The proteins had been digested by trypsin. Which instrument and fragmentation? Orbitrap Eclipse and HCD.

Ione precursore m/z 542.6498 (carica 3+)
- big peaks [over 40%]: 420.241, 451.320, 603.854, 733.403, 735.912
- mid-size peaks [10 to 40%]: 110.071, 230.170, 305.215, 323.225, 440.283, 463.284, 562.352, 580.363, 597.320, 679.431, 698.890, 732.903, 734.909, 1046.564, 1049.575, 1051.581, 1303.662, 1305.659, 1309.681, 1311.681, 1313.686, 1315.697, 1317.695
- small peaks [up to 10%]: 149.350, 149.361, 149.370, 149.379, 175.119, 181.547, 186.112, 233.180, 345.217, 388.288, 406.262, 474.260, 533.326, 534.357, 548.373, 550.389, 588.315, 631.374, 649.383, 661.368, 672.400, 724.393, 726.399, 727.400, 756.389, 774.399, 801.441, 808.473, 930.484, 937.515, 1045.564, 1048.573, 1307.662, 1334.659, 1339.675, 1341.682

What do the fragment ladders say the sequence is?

The precursor ion (m/z 542.6498, charge 3+) has a neutral mass of 1624.928 Da.

Start at 19.018 (water plus a proton) and follow the y series from the C-terminus:
y1 451.320: +432.302 = K(+304.21)
y2 580.363: +129.043 = E
y3 679.431: +99.068 = V
y4 808.473: +129.042 = E
y5 937.515: +129.042 = E
End of the y ladder to MH+: 688.42 = a gap, not read here

From the N-terminus, the b series, with one proton (1.007) as its origin:
b1 420.241: +419.234 = D with the terminal +304.21
b2 533.326: +113.085 = L/I

From b 533.326, y 937.515 and the neutral mass: 156.10 = R

The sequence assigned to this spectrum is (+304.21)-DLREEVEK(+304.21), and its computed mass is 1624.928 Da. Note that the steps do not separate L from I.

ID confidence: 0.99
Marked peaks: 305.215 [tag ion], 345.217 [b3++], 420.241 [b1], 451.320 [y1], 474.260 [b5++], 533.326 [b2], 562.352 [y2-H2O], 580.363 [y2], 588.315 [b7++], 603.854 [y7++], 672.400 [b3-NH3], 679.431 [y3], 801.441 [b4-NH3], 808.473 [y4], 930.484 [b5-NH3], 937.515 [y5]